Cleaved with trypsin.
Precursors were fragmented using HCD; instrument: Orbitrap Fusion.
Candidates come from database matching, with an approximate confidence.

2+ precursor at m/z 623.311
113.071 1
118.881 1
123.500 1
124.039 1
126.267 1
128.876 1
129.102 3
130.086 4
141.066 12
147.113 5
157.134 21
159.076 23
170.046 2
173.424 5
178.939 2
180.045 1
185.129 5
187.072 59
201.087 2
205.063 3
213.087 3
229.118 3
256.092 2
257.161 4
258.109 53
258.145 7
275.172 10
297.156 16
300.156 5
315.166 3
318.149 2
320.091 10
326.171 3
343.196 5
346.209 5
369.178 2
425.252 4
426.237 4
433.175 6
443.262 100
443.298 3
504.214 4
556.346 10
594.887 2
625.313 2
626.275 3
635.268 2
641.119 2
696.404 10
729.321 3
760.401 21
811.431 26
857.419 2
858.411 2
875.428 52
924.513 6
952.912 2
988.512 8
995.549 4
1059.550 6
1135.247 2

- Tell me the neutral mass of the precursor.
  Applying (m/z − 1.00728) × 2 yields 1244.607 Da.

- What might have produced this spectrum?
  GEAIDGM[+15.9949]IPAQK
Confidence in the match: 99%

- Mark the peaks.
  - y4, 443.262
- b2, 187.072
- b3, 258.109
- y8, 875.428
- y8-CH4SO, 811.431
- a2, 159.076
- internal-AI-CO, 157.134
- y7, 760.401
- internal-PAQ, 297.156
- y7-CH4SO, 696.404
- y2, 275.172
- internal-DGM[+15.9949], 320.091
- y5, 556.346
- y9, 988.512
- y2-NH3, 258.145
- y10, 1059.550
- y9-CH4SO, 924.513
- internal-IDGM[+15.9949], 433.175
- y3, 346.209
- y1, 147.113
- internal-AID, 300.156
- internal-AI, 185.129
- y4-NH3, 426.237
- y2-H2O, 257.161
- y4-H2O, 425.252
- y10-CH4SO, 995.549
- y1-NH3, 130.086
- internal-ID, 229.118
- internal-GM[+15.9949], 205.063
- y1-H2O, 129.102
- b7-CH4SO, 626.275
- y8-H2O, 857.419
- internal-GM[+15.9949]I, 318.149
- internal-EA, 201.087
- y8-NH3, 858.411

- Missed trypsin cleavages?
  Count: 0.

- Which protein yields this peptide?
  creatine kinase (ckm2, B5DGP0, Salmo salar), residues 370 to 381; the same sequence is also encoded elsewhere (other genes: 2).

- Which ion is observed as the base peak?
  Peak m/z 443.262 -> y4: the last 4 residues (PAQK), charge 1+.

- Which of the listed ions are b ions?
  b2 and b3.